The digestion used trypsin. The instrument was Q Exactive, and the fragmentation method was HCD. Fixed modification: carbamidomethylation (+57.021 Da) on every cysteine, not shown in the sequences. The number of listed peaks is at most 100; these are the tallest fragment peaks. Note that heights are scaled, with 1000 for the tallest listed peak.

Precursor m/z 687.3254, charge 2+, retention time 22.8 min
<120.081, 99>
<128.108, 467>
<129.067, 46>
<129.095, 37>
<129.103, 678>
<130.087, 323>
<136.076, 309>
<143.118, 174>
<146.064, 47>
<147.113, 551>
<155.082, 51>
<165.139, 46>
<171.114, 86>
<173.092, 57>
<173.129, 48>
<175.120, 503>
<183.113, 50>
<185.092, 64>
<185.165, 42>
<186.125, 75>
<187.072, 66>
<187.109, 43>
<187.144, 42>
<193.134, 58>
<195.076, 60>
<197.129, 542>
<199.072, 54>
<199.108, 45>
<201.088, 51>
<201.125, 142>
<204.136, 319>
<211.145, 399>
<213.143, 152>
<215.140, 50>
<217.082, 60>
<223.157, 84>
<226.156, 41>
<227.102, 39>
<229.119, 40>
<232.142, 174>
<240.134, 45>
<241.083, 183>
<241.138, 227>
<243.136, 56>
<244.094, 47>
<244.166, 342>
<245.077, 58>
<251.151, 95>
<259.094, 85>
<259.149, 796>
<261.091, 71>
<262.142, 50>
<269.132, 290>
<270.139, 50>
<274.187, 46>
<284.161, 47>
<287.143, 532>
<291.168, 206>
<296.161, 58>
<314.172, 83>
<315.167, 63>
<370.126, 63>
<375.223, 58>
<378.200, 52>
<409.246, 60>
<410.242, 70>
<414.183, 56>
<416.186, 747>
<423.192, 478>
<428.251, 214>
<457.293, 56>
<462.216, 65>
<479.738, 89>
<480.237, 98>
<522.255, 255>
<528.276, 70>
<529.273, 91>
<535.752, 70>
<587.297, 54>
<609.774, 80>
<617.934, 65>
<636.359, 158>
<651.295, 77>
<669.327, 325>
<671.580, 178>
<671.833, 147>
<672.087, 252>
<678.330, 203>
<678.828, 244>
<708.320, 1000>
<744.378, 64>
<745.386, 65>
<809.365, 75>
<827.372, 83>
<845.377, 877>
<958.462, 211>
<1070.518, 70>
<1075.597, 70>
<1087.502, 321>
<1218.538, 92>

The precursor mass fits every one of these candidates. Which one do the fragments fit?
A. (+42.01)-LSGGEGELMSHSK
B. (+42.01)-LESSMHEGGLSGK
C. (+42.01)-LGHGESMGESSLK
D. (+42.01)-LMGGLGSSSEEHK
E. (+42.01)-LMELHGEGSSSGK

Pick E, (+42.01)-LMELHGEGSSSGK. b and y ion matches: 4 for A, 5 for B, 3 for C, 5 for D and 17 for E.

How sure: 0.90
Explained peaks: 128.108 (a_1) | 129.103 (y_1-H2O) | 130.087 (y_1-NH3) | 147.113 (y_1) | 186.125 (y_2-H2O) | 187.072 (int GE) | 187.109 (y_2-NH3) | 204.136 (y_2) | 215.140 (int EL-CO) | 223.157 (int LH-CO) | 243.136 (int EL) | 244.094 (int GEG) | 251.151 (int LH) | 259.149 (a_2) | 261.091 (int ME) | 269.132 (b_2-H2O) | 287.143 (b_2) | 291.168 (y_3) | 378.200 (y_4) | 414.183 (y_9-H2O++) | 416.186 (b_3) | 423.192 (y_9++) | 479.738 (y_10++) | 480.237 (y_10++ isotope) | 522.255 (y_6) | 529.273 (b_4) | 609.774 (y_12++) | 651.295 (y_7) | 708.320 (y_8) | 827.372 (y_9-H2O) | 845.377 (y_9) | 958.462 (y_10) | 1087.502 (y_11) | 1218.538 (y_12)